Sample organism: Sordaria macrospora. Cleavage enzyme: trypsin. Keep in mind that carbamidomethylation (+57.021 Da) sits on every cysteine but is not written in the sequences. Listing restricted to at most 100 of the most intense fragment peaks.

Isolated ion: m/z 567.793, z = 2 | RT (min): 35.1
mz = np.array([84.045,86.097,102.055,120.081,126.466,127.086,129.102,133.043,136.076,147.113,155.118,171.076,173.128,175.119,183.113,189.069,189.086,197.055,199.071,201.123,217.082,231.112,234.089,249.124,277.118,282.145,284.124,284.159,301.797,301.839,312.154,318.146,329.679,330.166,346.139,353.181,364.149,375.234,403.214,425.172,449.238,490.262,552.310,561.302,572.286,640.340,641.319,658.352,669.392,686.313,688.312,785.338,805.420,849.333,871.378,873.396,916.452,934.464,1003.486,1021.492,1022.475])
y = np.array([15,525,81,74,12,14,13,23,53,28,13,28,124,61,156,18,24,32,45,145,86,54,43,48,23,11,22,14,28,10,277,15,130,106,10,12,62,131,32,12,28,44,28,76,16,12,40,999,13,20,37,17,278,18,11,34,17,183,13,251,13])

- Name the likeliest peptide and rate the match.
  ISEFPADTVR (confidence 0.99)

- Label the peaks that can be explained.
  Imm-E-H2O 84.05 | Imm-L/I 86.10 | Imm-E 102.06 | Imm-F 120.08 | a2+ 173.13 | y1+ 175.12 | b2-H2O+ 183.11 | SE-CO internal 189.09 | SE-H2O internal 199.07 | b2+ 201.12 | SE internal 217.08 | EF-CO internal 249.12 | EF internal 277.12 | PAD internal 284.12 | b3-H2O+ 312.15 | y6++ 329.68 | b3+ 330.17 | SEF-H2O internal 346.14 | SEF internal 364.15 | y3+ 375.23 | y7++ 403.21 | y4+ 490.26 | y5+ 561.30 | y6-H2O+ 640.34 | y6-NH3+ 641.32 | y6+ 658.35 | y7+ 805.42 | y8-H2O+ 916.45 | y8+ 934.46 | y9-H2O+ 1003.49 | y9+ 1021.49

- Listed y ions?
  y1, y3, y4, y5, y6, y7, y8 and y9.

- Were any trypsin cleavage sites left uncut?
  There are none.

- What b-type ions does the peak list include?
  b2 and b3.

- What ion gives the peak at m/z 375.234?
  The peak at m/z 375.234 is assigned to y3+, which represents the last 3 residues (TVR), charge 1+.